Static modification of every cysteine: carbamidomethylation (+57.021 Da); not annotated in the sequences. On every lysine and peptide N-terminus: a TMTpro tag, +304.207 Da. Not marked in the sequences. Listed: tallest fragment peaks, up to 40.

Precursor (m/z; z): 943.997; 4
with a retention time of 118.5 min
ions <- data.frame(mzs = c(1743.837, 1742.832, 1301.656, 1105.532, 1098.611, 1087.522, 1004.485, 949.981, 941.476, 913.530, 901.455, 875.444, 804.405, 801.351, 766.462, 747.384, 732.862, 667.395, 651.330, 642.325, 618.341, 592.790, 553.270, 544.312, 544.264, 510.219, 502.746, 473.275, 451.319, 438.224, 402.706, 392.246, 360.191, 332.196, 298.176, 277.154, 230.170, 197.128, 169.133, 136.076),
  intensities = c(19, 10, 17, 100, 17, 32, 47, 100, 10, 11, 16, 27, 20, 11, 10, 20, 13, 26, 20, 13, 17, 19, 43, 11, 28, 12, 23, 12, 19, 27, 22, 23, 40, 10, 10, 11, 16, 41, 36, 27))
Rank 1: SPEEGAETPVYLALLPPDAEGPHGQFVSEK 99%
Modifications: only the fixed ones
Monoisotopic mass: 3771.9493 Da
Intensity explained: 72%
Bond coverage: 15 of 29
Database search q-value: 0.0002
From protein: Carbonyl reductase [NADPH] 1 (CBR1, P16152)
Protein's organism: Homo sapiens
Explained peaks: {"y1": 451.319, "y3": 667.395, "y4": 766.462, "y5": 913.530, "y7": 1098.611, "y14++": 901.455, "y15++": 949.981, "b1": 392.246, "b3": 618.341, "b4": 747.384, "b5": 804.405, "b6": 875.444, "b7": 1004.485, "b8": 1105.532, "b10": 1301.656, "y15-NH3++": 941.476, "b8-H2O": 1087.522, "int(PV-CO)": 169.133, "int(PV)": 197.128, "int(YL)": 277.154, "int(TPV)": 298.176, "int(PVY)": 360.191, "int(PVYL)": 473.275, "int(PPDAE)": 510.219, "int(PVYLA)": 544.312, "imm. Y": 136.076}

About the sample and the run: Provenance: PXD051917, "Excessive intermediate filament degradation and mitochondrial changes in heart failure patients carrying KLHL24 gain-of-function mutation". The specimen is from Homo sapiens. The protease here was trypsin. Spectra were acquired by HCD fragmentation; the instrument was Orbitrap Exploris 480.